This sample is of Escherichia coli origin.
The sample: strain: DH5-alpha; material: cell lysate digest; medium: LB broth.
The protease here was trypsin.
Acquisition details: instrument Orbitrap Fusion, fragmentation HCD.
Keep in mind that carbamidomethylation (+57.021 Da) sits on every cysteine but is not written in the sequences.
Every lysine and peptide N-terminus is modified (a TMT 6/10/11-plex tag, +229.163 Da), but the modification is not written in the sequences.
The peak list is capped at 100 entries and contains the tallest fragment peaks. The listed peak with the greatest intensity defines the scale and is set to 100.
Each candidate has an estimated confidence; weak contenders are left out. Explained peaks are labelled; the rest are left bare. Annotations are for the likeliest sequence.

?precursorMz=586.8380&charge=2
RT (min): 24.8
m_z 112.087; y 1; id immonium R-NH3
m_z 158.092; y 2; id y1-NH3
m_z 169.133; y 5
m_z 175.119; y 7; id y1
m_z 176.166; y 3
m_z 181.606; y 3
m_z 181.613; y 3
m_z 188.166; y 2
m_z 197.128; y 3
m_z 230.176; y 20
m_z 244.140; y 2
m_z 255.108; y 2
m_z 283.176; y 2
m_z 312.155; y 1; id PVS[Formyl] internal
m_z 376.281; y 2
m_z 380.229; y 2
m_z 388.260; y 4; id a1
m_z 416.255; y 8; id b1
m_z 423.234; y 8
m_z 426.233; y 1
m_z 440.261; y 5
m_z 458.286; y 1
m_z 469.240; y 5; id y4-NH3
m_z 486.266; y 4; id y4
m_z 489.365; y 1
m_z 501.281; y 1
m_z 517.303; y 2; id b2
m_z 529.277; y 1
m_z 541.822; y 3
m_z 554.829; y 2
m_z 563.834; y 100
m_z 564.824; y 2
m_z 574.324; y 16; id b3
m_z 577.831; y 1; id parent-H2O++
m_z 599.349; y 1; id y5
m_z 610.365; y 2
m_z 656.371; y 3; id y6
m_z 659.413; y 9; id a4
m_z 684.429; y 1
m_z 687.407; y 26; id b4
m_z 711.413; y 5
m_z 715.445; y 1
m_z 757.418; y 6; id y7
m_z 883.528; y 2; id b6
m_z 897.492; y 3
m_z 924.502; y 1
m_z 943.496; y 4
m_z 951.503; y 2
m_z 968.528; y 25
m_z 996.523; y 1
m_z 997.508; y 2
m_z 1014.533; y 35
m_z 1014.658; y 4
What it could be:
1) WTGIPVS[Formyl]R, probability 0.90
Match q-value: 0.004
Protein match: Chaperone protein ClpB (clpB, P63285)
Taxon: Escherichia coli
Measured neutral mass: 1171.661 Da